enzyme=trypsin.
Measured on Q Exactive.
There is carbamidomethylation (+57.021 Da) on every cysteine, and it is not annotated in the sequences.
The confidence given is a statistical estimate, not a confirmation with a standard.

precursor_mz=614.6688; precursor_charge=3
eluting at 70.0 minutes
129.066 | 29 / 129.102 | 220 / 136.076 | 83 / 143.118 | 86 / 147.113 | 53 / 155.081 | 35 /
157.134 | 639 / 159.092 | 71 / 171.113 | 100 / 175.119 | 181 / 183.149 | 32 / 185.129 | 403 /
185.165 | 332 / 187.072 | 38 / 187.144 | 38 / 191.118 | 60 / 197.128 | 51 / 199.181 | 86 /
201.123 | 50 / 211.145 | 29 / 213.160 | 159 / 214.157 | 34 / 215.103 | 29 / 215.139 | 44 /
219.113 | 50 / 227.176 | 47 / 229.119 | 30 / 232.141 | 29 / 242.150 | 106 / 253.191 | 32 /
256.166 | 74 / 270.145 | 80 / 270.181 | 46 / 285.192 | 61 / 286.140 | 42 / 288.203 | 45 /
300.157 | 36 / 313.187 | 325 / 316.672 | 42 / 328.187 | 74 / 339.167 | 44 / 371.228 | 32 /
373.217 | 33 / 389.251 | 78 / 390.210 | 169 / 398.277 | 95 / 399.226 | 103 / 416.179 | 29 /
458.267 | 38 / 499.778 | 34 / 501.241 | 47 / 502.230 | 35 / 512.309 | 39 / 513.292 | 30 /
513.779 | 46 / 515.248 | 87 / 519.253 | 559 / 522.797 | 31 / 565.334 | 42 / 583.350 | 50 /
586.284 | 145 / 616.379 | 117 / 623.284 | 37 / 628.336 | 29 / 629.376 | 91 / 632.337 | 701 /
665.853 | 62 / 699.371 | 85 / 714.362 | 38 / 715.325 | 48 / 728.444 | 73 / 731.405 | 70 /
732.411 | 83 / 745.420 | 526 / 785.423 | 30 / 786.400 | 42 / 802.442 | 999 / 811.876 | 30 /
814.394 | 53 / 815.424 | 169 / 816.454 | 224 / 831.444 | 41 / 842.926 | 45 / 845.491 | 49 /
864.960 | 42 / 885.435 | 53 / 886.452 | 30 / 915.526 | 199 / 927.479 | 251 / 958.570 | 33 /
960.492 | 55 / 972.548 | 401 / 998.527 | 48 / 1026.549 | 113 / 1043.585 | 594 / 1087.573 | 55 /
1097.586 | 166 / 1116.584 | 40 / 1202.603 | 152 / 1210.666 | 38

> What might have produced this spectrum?
IVDGLKDGEVALLENTR
Confidence in the match: 0.99

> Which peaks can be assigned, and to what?
175.119 is y1 | 390.210 is y3 | 519.253 is y4 | 632.337 is y5 | 316.672 is y5^2 | 745.420 is y6 | 373.217 is y6^2 | 816.454 is y7 | 915.526 is y8 | 458.267 is y8^2 | 815.424 is y15^2 | 864.960 is y16^2 | 213.160 is b2 | 328.187 is b3 | 927.479 is b9 | 1026.549 is b10 | 513.779 is b10^2 | 1097.586 is b11 | 1210.666 is b12 | 501.241 is y4-H2O | 502.230 is y4-NH3 | 185.165 is a2 | 286.140 is int DGL | 300.157 is int EVA